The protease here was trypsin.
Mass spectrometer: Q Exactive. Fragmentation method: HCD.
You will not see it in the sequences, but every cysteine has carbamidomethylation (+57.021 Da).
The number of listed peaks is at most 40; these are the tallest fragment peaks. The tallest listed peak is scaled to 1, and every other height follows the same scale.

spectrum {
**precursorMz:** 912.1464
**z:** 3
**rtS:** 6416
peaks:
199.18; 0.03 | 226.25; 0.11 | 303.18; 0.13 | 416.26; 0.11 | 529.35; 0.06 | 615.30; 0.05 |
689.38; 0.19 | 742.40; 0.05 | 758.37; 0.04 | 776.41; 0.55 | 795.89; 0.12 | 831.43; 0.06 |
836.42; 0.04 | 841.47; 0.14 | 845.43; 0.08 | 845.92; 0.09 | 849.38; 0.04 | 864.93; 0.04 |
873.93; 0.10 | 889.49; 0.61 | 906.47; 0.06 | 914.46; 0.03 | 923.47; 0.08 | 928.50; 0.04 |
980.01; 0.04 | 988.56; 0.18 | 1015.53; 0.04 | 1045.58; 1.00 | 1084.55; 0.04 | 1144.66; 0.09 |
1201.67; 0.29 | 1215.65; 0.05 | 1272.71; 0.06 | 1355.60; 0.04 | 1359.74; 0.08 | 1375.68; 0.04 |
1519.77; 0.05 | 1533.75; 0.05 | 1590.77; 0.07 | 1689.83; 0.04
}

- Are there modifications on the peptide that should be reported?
  None.

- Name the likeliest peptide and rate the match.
  ILKEEEVSSSLCSAGVGVISCIIQR, firm, 99%

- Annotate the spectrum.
  303.18,y2
416.26,y3
529.35,y4
689.38,y5
776.41,y6
889.49,y7
988.56,y8
1045.58,y9
1144.66,y10
1201.67,y11
1272.71,y12
1359.74,y13
1519.77,y14
742.40,b6
841.47,b7
928.50,b8
1015.53,b9
1215.65,b11
1375.68,b12
1533.75,b14
1590.77,b15
795.89,b15 2+
1689.83,b16
845.43,b16 2+
873.93,b17 2+
923.47,b18 2+
980.01,b19 2+
1084.55,b10-H2O
758.37,b14-H2O 2+
836.42,b16-H2O 2+
864.93,b17-H2O 2+
914.46,b18-H2O 2+
199.18,a2
906.47,precursor-NH3 3+
845.92,b16 2+ 13C

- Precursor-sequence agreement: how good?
  The theoretical m/z is 912.1420, which gives an error of +4.8 ppm.

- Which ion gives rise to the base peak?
  m/z 1045.58 is due to y9, that is, the last 9 residues (GVISCIIQR), charge 1+.

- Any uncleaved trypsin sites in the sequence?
  The number of missed sites is 1: after K3.

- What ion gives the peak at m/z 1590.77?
  The ion observed at m/z 1590.77 is b15. It represents the first 15 residues (ILKEEEVSSSLCSAG), charge 1+.